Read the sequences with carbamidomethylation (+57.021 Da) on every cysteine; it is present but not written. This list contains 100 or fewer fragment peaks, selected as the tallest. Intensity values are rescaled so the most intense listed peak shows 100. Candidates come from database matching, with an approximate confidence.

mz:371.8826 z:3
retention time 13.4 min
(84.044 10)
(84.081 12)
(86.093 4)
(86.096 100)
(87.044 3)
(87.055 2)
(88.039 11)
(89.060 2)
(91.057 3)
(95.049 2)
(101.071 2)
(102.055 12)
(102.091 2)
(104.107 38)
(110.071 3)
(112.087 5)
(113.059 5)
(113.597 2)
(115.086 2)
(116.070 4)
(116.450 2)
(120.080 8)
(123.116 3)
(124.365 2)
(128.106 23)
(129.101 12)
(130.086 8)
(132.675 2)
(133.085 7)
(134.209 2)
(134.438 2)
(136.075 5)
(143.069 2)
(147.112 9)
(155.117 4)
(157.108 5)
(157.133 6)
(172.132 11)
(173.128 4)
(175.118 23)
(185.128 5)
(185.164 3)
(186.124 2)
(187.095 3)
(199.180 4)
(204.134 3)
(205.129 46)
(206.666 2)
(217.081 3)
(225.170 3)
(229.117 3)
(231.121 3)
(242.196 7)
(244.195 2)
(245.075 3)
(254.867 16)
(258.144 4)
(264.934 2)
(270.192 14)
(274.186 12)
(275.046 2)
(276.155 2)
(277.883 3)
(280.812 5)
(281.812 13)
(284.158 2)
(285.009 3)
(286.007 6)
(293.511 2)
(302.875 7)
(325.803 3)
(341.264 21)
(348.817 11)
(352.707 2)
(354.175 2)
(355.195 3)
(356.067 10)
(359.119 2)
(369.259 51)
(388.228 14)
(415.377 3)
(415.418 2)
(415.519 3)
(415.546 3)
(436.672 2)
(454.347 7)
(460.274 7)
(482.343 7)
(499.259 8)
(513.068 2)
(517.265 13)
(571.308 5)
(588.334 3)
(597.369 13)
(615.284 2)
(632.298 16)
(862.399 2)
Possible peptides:
* RLVLDENVR - almost certain
PTMs: none | Bond coverage: 7 of 8 | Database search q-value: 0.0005 | From protein: Phosphatidylglycerophosphatase and protein-tyrosine phosphatase 1 (Ptpmt1, Q66GT5) | Location: 58-66 | Neutral mass: 1112.626 Da
Labelled peaks: 84.044 E-H2O immonium; 86.096 L/I immonium; 87.055 N immonium; 88.039 D immonium; 102.055 E immonium; 112.087 R-NH3 immonium; 157.108 y1-H2O; 175.118 y1; 242.196 a2; 270.192 b2; 274.186 y2; 341.264 a3; 355.195 b6-NH3^2; 359.119 internal DEN; 369.259 b3; 388.228 y3; 454.347 a4; 482.343 b4; 499.259 y4-H2O; 597.369 b5; 632.298 y5

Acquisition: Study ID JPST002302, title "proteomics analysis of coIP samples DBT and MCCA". Sample species: Mus musculus. Recorded for this sample: treatment: anti-DBT antibody pull-down. Enzyme used for proteolysis: trypsin. Tandem mass spectra were obtained on Q Exactive by means of HCD fragmentation.